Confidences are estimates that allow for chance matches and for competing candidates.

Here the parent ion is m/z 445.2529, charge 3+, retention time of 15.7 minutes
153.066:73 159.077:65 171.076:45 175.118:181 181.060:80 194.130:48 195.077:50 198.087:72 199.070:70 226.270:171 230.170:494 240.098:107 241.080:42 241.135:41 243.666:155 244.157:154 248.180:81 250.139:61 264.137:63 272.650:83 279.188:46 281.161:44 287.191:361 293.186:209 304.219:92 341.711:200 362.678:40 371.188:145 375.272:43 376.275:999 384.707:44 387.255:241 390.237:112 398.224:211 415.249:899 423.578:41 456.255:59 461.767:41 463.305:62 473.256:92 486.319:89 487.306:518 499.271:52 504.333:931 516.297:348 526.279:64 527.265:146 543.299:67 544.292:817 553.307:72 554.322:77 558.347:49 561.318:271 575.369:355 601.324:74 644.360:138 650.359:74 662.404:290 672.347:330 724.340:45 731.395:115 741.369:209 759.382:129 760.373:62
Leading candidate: (+229.16)-GQEQSAQK(+229.16) 0.99
Mods: a TMT 6/10/11-plex tag on the N-terminus and a TMT 6/10/11-plex tag on K8 | Formula: C50[13C]8H98N14[15N]2O19 | Monoisotopic mass: 1332.7403 Da | Backbone bonds with an ion: 7 of 7 | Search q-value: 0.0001 | Protein match: SEC23-interacting protein (SEC23IP, Q9Y6Y8) | Species: Homo sapiens | Stretches of unproven order: none
Interpreted peaks: 376.275 = y1, 504.333 = y2, 415.249 = b2, 544.292 = b3, 487.306 = y2-NH3, 230.170 = intact tag, 287.191 = b1, 575.369 = y3, 516.297 = a3, 672.347 = b4, 662.404 = y4, 387.255 = a2, 398.224 = b2-NH3, 741.369 = b5-H2O, 244.157 = y2-NH3 2+, 527.265 = b3-NH3, 644.360 = a4, 759.382 = b5, 486.319 = y2-H2O, 159.077 = internal-SA, 526.279 = b3-H2O, 558.347 = y3-NH3

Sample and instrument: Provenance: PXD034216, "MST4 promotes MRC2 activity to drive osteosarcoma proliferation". The material is from Homo sapiens. Digest: trypsin. Spectra were acquired by HCD fragmentation; the instrument was Orbitrap Fusion.